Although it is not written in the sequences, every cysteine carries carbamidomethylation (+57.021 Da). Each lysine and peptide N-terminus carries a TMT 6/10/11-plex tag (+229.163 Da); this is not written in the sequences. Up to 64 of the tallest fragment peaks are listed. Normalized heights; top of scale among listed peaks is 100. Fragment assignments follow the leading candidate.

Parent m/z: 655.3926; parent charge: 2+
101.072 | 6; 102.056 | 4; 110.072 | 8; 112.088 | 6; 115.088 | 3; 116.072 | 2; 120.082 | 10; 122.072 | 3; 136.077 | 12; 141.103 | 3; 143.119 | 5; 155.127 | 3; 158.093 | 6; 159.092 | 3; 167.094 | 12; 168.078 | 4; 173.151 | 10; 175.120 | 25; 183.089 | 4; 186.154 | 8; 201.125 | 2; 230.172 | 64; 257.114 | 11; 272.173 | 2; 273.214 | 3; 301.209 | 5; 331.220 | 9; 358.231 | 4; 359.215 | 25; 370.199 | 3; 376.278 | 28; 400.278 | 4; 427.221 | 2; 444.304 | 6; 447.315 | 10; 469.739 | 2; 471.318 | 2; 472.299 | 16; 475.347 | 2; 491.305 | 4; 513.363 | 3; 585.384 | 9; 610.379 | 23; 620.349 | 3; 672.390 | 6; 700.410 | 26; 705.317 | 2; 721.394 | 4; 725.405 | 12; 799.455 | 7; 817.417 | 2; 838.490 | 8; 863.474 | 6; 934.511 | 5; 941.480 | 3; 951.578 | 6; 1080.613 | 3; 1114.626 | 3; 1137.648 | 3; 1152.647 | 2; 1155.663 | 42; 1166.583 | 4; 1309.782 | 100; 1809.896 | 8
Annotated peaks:
* 376.28 = y(1)
* 447.32 = y(2)
* 610.38 = y(3)
* 725.41 = y(4)
* 838.49 = y(5)
* 951.58 = y(6)
* 359.22 = b(1)
* 472.30 = b(2)
* 585.38 = b(3)
* 700.41 = b(4)
* 863.47 = b(5)
* 934.51 = b(6)
* 331.22 = a(1)
* 444.30 = a(2)
* 1309.78 = prec
* 102.06 = Imm-E
* 136.08 = Imm-Y
* 230.17 = tag ion
Top hit: ELIDYAK
Estimated probability: 0.90
Other possibilities: EIIDYAK (prob. 0.10)
The sequence fits with Ile and with Leu.
PTMs: only the fixed ones | Monoisotopic mass: 1308.7695 Da | Precursor mass error: +0.9 ppm | Matched intensity: 59% | Backbone bonds with an ion: 6 of 6 | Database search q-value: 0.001 | Neutral mass: 1308.771 Da

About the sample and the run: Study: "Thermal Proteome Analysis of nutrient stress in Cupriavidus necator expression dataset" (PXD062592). Material from Cupriavidus necator H16 was analysed. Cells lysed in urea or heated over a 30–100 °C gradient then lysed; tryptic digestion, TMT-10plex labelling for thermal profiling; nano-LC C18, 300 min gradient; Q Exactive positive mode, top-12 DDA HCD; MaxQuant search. Conditions of this sample: strain: H16; material: cells. Enzyme used for proteolysis: trypsin. The mass spectrometer used for acquisition was Q Exactive. These are deconvoluted peaks, so an ion of higher charge, the precursor included, can appear at its 1+ m/z.